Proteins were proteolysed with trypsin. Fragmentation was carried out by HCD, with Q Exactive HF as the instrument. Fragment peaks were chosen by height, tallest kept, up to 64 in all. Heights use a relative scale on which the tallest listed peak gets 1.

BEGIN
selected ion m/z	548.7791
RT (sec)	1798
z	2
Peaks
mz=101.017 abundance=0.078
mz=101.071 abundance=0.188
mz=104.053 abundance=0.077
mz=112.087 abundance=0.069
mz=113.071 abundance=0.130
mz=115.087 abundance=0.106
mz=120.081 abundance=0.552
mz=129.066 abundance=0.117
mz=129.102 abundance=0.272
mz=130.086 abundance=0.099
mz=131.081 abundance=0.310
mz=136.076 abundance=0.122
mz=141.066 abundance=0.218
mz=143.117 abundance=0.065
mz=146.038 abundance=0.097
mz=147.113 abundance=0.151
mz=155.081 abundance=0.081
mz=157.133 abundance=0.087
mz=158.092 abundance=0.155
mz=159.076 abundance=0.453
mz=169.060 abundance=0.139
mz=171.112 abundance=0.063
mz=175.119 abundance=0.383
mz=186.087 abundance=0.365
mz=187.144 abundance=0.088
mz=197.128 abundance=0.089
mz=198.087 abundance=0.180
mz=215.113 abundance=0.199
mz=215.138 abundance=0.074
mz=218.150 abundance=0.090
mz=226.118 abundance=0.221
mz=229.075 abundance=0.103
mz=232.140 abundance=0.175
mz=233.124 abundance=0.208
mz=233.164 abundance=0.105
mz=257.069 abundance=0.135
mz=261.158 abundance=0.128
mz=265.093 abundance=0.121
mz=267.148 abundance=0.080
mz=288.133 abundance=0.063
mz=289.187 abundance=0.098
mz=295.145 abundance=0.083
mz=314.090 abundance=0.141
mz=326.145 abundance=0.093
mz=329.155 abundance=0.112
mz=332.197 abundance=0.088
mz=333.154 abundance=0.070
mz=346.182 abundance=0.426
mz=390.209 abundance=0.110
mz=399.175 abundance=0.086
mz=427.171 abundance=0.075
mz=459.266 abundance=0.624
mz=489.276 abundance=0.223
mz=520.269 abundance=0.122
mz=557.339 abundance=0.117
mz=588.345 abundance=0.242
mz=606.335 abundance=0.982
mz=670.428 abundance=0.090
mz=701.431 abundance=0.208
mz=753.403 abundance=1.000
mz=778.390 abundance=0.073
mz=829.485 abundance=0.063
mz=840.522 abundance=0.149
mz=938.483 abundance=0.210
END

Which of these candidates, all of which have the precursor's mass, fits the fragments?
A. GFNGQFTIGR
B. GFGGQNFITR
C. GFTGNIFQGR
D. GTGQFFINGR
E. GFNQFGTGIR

GTGQFFINGR (D). Compare the matched b and y ions: 3 for A, 2 for B, 3 for C, 9 for D and 2 for E.

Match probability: 99%
Fragment assignments: 101.07 (Imm-Q); 112.09 (Imm-R-NH3); 120.08 (Imm-F); 131.08 (a2); 141.07 (b2-H2O); 158.09 (y1-NH3); 159.08 (b2); 175.12 (y1); 186.09 (internal-GQ); 198.09 (b3-H2O); 215.11 (y2-NH3); 232.14 (y2); 233.16 (internal-FI-CO); 261.16 (internal-FI); 267.15 (internal-FF-CO); 295.15 (internal-FF); 326.15 (b4-H2O); 329.16 (y3-NH3); 333.15 (internal-GQF); 346.18 (y3); 459.27 (y4); 520.27 (y9++); 606.34 (y5); 753.40 (y6); 938.48 (y8)